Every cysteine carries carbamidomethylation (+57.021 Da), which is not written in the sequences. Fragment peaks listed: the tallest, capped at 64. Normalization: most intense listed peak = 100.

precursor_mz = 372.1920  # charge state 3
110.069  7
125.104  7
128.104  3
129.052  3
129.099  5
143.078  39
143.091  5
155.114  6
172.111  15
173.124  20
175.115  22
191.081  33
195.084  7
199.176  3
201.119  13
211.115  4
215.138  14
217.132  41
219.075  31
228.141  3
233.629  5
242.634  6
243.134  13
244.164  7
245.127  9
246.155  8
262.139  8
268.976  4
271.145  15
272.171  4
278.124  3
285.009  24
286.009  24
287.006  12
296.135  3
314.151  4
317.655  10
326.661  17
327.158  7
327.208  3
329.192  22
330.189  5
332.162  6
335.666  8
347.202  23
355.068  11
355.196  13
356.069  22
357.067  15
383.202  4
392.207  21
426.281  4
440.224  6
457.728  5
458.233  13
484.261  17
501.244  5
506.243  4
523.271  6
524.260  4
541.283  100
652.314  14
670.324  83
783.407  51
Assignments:
ion	m/z
imm H	110.069
internal-LE-CO	215.138
y4-H2O++	233.629
y4++	242.634
internal-LE	243.134
y2+	246.155
y5-H2O++	262.139
y5++	271.145
internal-GHT-H2O	278.124
internal-GHT	296.135
b3-H2O+	314.151
y6-H2O++	326.661
y3-H2O+	329.192
b3+	332.162
y6++	335.666
y3+	347.202
y7-H2O++	383.202
y7++	392.207
y8++	457.728
y4+	484.261
y9++	501.244
y5-H2O+	523.271
y5-NH3+	524.260
y5+	541.283
y6-H2O+	652.314
y6+	670.324
y7+	783.407
Interpretation: LSMLEGHTAR [99%]
Modifications: none
Chemical formula: C46H79N15O15S
Calculated monoisotopic mass: 1113.5601 Da
Error: -5.3 ppm
Observed mass: 1113.554 Da

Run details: Sample source (organism): Homo sapiens. The digest was prepared with trypsin. The data were collected using HCD fragmentation.